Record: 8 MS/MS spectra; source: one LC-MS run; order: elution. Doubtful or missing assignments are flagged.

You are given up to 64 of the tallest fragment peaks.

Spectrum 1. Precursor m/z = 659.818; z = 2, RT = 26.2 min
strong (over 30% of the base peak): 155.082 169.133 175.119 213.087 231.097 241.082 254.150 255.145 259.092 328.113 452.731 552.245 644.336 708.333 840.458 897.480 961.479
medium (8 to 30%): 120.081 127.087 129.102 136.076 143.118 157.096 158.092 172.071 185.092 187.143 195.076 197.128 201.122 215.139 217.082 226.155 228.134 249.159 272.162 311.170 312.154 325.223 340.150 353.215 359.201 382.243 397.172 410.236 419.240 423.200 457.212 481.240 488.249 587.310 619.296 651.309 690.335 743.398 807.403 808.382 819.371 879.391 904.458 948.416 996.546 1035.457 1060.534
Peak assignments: 175.119 y1; 423.200 y3; 552.245 y4; 651.309 y5; 708.333 y6; 807.403 y7; 904.458 y8; 452.731 y8 2+; 961.479 y9; 481.240 y9 2+; 1060.534 y10; 259.092 b2; 158.092 y1-NH3; 359.201 y3-CH4SO; 488.249 y4-CH4SO; 587.310 y5-CH4SO; 644.336 y6-CH4SO; 840.458 y8-CH4SO; 897.480 y9-CH4SO; 996.546 y10-CH4SO; 241.082 b2-H2O; 340.150 b3-H2O; 397.172 b4-H2O; 231.097 a2; 254.150 int(VGP); 311.170 int(GPVG); 353.215 int(VGPV)
Peptide matches: {"EEVGPVGVETM[Oxidation]R": "firm, 99%"}
PTMs: oxidation on M11; From protein: Probable D-lactate dehydrogenase, mitochondrial (Ldhd, Q7TNG8); Position in protein: 455-466; Taxon: Mus musculus; Neutral mass: 1317.621 Da; Order taken from the database: T10-M11

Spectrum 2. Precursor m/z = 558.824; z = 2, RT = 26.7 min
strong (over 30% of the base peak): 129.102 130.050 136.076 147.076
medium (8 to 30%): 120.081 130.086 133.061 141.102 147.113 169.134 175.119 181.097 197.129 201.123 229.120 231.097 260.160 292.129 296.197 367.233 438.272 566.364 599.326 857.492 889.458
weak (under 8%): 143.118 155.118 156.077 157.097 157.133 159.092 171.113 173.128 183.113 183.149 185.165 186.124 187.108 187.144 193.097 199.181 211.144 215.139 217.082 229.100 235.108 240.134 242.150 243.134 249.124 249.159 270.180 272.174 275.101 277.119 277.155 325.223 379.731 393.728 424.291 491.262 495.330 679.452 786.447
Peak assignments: 147.076 y1; 260.160 y2; 292.129 b2; 786.447 b7; 393.728 b7 2+; 857.492 b8; 130.050 y1-NH3; 242.150 y2-H2O; 243.134 y2-NH3; 275.101 b2-NH3; 599.326 b5-NH3; 143.118 int(VA-CO); 169.134 int(PV-CO); 171.113 int(VA); 197.129 int(PV); 270.180 int(VVA); 296.197 int(PVV); 325.223 int(KPV); 367.233 int(PVVA); 424.291 int(KPVV); 438.272 int(PVVAA); 136.076 immonium Y
Peptide matches: {"YQKPVVAAIQ": "tentative, 55%", "other": "tentative, 45%"}
Neutral mass: 1115.633 Da

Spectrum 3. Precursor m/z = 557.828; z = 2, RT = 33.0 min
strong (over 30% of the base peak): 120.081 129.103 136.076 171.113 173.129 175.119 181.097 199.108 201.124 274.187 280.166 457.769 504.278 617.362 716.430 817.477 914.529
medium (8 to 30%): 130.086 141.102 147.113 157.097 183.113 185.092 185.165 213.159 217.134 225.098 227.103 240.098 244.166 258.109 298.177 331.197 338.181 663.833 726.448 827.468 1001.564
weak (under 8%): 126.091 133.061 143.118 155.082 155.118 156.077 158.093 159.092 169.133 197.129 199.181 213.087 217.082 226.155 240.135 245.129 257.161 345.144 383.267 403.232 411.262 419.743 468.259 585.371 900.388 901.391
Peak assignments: 175.119 y1; 274.187 y2; 403.232 y3; 504.278 y4; 617.362 y5; 716.430 y6; 817.477 y7; 914.529 y8; 457.769 y8 2+; 1001.564 y9; 201.124 b2; 298.177 b3; 158.093 y1-NH3; 257.161 y2-NH3; 183.113 b2-H2O; 280.166 b3-H2O; 173.129 a2; 157.097 int(SP-CO); 171.113 int(PT-CO); 181.097 int(PT-H2O); 185.092 int(SP); 185.165 int(VI-CO); 199.108 int(PT); 213.159 int(VI); 411.262 int(PTVI)
Peptide matches: {"ISPTVITEVR": "firm, 99%"}
PTMs: none; From protein: Peroxisomal bifunctional enzyme (Ehhadh, Q9DBM2); Position in protein: 24-33; Taxon: Mus musculus; Neutral mass: 1113.641 Da; Order taken from the database: none

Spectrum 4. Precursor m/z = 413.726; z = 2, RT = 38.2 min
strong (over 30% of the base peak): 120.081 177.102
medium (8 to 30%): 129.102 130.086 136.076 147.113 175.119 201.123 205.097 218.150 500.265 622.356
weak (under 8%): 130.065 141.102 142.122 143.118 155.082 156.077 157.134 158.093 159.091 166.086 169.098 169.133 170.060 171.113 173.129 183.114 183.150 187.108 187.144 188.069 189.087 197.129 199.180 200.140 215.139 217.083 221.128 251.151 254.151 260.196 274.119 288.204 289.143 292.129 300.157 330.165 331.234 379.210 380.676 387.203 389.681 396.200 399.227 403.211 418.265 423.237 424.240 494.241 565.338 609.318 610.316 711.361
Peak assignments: 147.113 y1; 218.150 y2; 331.234 y3; 418.265 y4; 565.338 y5; 622.356 y6; 205.097 b2; 129.102 y1-H2O; 130.086 y1-NH3; 200.140 y2-H2O; 201.123 y2-NH3; 177.102 a2; 274.119 int(GFS-H2O); 292.129 int(GFS); 120.081 immonium F
Peptide matches: {"GFGFSLAK": "firm, 99%"}
PTMs: none; From protein: D-beta-hydroxybutyrate dehydrogenase, mitochondrial (Bdh1, Q80XN0); Position in protein: 66-73; Taxon: Mus musculus; Neutral mass: 825.437 Da; Order taken from the database: G1-F2

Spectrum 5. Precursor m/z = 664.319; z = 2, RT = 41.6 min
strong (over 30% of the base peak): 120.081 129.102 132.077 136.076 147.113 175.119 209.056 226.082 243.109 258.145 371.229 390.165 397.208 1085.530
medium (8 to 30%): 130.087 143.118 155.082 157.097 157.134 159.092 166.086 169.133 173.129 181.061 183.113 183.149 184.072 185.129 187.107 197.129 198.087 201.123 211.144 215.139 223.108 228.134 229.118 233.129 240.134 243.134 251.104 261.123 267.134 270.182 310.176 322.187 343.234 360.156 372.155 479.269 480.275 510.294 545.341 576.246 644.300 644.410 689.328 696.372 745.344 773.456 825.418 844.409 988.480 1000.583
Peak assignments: 147.113 y1; 310.176 y2; 397.208 y3; 510.294 y4; 696.372 y5; 825.418 y6; 988.480 y7; 1085.530 y8; 243.109 b2; 129.102 y1-H2O; 130.087 y1-NH3; 226.082 b2-NH3; 372.155 int(PYE-H2O); 390.165 int(PYE); 576.246 int(PYEW); 689.328 int(PYEWI); 136.076 immonium Y; 159.092 immonium W
Peptide matches: {"NQPYEWISYK": "firm, 99%"}
PTMs: none; From protein: Long-chain-fatty-acid--CoA ligase 1 (Acsl1, P41216); Position in protein: 116-125; Taxon: Mus musculus; Neutral mass: 1326.623 Da; Order taken from the database: N1-Q2

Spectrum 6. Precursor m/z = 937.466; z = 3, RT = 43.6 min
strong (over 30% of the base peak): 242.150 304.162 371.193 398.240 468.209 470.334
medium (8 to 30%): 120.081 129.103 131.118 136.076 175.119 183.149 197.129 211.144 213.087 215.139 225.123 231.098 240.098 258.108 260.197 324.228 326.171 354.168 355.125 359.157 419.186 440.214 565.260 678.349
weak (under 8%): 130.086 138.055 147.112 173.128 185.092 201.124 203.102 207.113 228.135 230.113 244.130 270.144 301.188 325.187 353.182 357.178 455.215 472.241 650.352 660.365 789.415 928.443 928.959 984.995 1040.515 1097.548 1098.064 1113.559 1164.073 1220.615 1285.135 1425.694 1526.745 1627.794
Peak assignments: 175.119 y1; 304.162 y2; 419.186 y3; 660.365 y5; 789.415 y6; 1425.694 y11; 1526.745 y12; 1627.794 y13; 928.443 y15 2+; 984.995 y16 2+; 1113.559 y18 2+; 1164.073 y19 2+; 1220.615 y20 2+; 1285.135 y21 2+; 242.150 b2; 371.193 b3; 1040.515 y17-NH3 2+; 225.123 b2-NH3; 353.182 b3-H2O; 354.168 b3-NH3; 357.178 int(QLD); 359.157 int(TEQ); 472.241 int(QEIT); 136.076 immonium Y
Peptide matches: {"IQEITEQLDITTSEYEKEKLN[Deamidated]ER": "firm, 99%"}
PTMs: deamidation on N21; From protein: 60 kDa heat shock protein, mitochondrial (Hspd1, P63038); Position in protein: 371-393; Taxon: Mus musculus; Neutral mass: 2809.376 Da; Order taken from the database: I1-Q2, E6-Q7, D9-I10, S13-K17, K19-L20

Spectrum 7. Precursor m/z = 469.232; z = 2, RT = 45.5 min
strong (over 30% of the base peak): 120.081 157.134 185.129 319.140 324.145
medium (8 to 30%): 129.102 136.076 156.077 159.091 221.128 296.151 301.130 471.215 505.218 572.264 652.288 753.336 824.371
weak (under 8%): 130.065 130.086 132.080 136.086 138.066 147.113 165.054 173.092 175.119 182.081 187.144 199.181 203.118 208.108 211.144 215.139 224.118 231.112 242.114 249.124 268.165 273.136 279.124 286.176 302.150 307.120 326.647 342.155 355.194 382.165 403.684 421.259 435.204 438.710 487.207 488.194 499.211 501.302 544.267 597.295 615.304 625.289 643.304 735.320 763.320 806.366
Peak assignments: 182.081 y1; 319.140 y2; 505.218 y3; 652.288 y4; 326.647 y4 2+; 753.336 y5; 824.371 y6; 185.129 b2; 286.176 b3; 301.130 y2-H2O; 487.207 y3-H2O; 735.320 y5-H2O; 806.366 y6-H2O; 403.684 y6-H2O 2+; 268.165 b3-H2O; 157.134 a2; 173.092 int(AT); 221.128 int(TF-CO); 231.112 int(TF-H2O); 249.124 int(TF); 296.151 int(WH-CO); 324.145 int(WH); 435.204 int(TFW); 471.215 int(FWH); 572.264 int(TFWH); 120.081 immonium F; 136.076 immonium Y; 159.091 immonium W
Peptide matches: {"LATFWHY": "firm, 99%"}
PTMs: none; From protein: ATP synthase F(0) complex subunit g, mitochondrial (Atp5mg, Q9CPQ8); Position in protein: 27-33; Taxon: Mus musculus; Neutral mass: 936.449 Da; Order taken from the database: none

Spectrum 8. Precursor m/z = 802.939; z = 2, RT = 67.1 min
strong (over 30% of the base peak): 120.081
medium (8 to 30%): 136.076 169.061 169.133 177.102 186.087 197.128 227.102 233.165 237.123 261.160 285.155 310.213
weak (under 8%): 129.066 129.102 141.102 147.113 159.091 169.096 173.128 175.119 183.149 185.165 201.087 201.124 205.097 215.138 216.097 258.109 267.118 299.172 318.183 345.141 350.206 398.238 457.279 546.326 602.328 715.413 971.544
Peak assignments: 237.123 y2; 350.206 y3; 546.326 y5; 186.087 b2; 285.155 b3; 398.238 b4; 602.328 b6; 715.413 b7; 169.061 b2-NH3; 169.133 int(PV-CO); 173.128 int(IS-CO); 177.102 int(GF-CO); 197.128 int(PV); 201.124 int(IS); 205.097 int(GF); 216.097 int(SQ); 227.102 int(EP); 233.165 int(FI-CO); 258.109 int(QE); 261.160 int(FI); 310.213 int(PVL); 318.183 int(IGF); 345.141 int(SQE); 457.279 int(PVLF); 120.081 immonium F
Peptide matches: {"GQVIGFISQEPVLFA": "firm, 99%"}
PTMs: none; From protein: Mitochondrial potassium channel ATP-binding subunit (Abcb8, Q9CXJ4); Position in protein: 530-544; Taxon: Mus musculus; Neutral mass: 1603.863 Da; Order taken from the database: G1-Q2, G5-F6, S8-E10, P11-V12, F14-A15

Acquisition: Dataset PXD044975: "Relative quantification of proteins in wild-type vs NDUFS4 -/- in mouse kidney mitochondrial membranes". Taxon: Mus musculus. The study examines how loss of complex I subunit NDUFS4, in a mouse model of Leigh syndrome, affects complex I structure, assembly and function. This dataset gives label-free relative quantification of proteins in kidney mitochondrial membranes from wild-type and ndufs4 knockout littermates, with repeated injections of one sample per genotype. Recorded for this sample: material: kidney mitochondrial membranes; genotype: wild type; health: healthy; time: age 4-5 weeks. The peptides result from digestion with trypsin. Acquired on Q Exactive HF with HCD.